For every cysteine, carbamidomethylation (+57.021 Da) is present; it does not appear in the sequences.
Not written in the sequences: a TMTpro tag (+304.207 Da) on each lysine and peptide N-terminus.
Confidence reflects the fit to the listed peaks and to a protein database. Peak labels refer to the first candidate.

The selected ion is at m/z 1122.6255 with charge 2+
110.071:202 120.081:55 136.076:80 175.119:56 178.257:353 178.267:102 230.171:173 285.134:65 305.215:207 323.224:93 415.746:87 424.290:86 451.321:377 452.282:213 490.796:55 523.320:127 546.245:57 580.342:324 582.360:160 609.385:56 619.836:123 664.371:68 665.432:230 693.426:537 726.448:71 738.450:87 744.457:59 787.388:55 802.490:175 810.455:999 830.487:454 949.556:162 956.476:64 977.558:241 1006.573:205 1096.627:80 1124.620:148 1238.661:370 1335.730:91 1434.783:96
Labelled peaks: {"810.455": "y4", "693.426": "b4", "830.487": "b5", "451.321": "y1", "1238.661": "b8", "580.342": "b3", "977.558": "b6", "665.432": "a4", "452.282": "b1", "305.215": "intact tag", "1006.573": "y6", "110.071": "immonium H", "802.490": "a5", "949.556": "a6", "582.360": "y2", "1124.620": "b7", "523.320": "b2", "619.836": "b8^2", "1434.783": "b10", "424.290": "a1", "1096.627": "a7", "285.134": "int(HF)", "546.245": "int(HFFN)", "120.081": "immonium F"}
Interpretation: FAGLHFFNPVPMMK (99%)
Elemental formula: C95[13C]14H164N20[15N]4O22S2
Theoretical neutral mass: 2243.2245 Da
Matched intensity: 79%
Bond coverage: 11 of 13
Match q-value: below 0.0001
Protein's organism: Mus musculus
Precursor neutral mass: 2243.236 Da
Order not fixed by the main ion series: P9-V10, P11-M12

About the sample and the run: Organism: Mus musculus. Experimental condition: material: heart. Cleavage enzyme: trypsin. Note that the data were acquired on Orbitrap Fusion Lumos with HCD fragmentation.